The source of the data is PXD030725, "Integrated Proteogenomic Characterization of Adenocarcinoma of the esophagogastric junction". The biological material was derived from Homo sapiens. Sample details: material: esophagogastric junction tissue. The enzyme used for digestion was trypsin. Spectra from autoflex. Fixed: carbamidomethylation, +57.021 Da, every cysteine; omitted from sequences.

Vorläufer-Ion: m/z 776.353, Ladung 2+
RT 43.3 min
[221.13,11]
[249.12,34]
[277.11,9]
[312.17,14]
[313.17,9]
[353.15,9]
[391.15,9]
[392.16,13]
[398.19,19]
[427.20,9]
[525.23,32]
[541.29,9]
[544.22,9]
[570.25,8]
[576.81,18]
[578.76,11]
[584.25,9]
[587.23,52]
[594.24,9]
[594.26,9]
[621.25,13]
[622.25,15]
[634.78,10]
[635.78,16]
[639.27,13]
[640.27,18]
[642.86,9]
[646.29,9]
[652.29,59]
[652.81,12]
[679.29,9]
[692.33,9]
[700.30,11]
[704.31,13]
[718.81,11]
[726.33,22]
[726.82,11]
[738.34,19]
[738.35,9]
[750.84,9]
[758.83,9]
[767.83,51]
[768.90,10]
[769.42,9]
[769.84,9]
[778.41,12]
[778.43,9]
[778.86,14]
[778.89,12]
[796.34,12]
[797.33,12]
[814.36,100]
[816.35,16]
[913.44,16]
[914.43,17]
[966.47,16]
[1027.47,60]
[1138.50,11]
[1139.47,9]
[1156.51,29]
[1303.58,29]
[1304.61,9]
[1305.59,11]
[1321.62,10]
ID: TFFENVNLCDHR
Posterior probability: 99%
Lower-ranked matches: none
Monoisotopic mass: 1550.6936 Da
Explained intensity: 57%
Cleavages seen: 9 of 11
Precursor neutral mass: 1550.691 Da
Matched peaks:
* 221.13 = a2
* 249.12 = b2
* 312.17 = y2
* 427.20 = y3
* 525.23 = b4
* 570.25 = y9-NH3 2+
* 578.76 = y9 2+
* 587.23 = y4
* 621.25 = b5-H2O
* 622.25 = b5-NH3
* 639.27 = b5
* 652.29 = y10 2+
* 700.30 = y5
* 738.35 = b6
* 767.83 = p-NH3 2+
* 796.34 = y6-H2O
* 797.33 = y6-NH3
* 814.36 = y6
* 913.44 = y7
* 1027.47 = y8
* 1138.50 = y9-H2O
* 1139.47 = y9-NH3
* 1156.51 = y9
* 1303.58 = y10